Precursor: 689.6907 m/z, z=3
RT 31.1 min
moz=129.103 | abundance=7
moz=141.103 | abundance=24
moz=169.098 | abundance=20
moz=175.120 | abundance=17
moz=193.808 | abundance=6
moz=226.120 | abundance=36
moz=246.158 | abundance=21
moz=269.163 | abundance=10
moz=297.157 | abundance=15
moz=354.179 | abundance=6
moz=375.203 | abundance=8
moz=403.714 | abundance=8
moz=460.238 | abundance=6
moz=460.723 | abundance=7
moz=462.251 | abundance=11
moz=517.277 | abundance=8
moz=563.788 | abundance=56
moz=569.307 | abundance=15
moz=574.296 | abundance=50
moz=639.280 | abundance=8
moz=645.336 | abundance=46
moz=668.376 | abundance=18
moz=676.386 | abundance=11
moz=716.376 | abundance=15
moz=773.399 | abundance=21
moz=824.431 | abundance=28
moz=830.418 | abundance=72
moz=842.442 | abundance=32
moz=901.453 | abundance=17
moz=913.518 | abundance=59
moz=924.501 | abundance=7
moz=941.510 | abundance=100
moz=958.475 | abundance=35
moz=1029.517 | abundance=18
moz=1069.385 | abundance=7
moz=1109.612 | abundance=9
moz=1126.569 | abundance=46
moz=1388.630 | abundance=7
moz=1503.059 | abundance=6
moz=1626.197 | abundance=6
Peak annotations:
y1 175.12
y2 246.16
y3 375.20
y5 517.28
y6 574.30
y7 645.34
y8 716.38
y9 773.40
y10 830.42
y11 901.45
y12 958.48
y13 1029.52
y14 1126.57
y14^2 563.79
b5 569.31
b6 668.38
b8 842.44
b9 941.51
b11 1109.61
b8-H2O 824.43
b9-H2O^2 462.25
a9 913.52
internal PA-CO 141.10
internal PA 169.10
internal PAG 226.12
internal PAGA 297.16
internal PAGAG 354.18
Assignment: DTRPVVSSVPAGAGGAAGAAEAR
Estimated probability: 99%
Close rivals: none
Calculated monoisotopic mass: 2066.0505 Da | Matched intensity: 89% | Cleavages seen: 16 of 22 | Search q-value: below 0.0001 | Taxon: Trichoplusia ni | Residues the ladder does not order: D1-V5

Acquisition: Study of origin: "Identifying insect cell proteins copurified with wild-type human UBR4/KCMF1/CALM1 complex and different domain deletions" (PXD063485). Species: Trichoplusia ni. Recorded for this sample: strain: High Five cells; material: purified recombinant human UBR4/KCMF1/CALM1 complex with copurified insect proteins; extract: HisTrap affinity and size-exclusion purification. The protease here was trypsin. Fragment spectra were generated by HCD and measured on Orbitrap Exploris 480.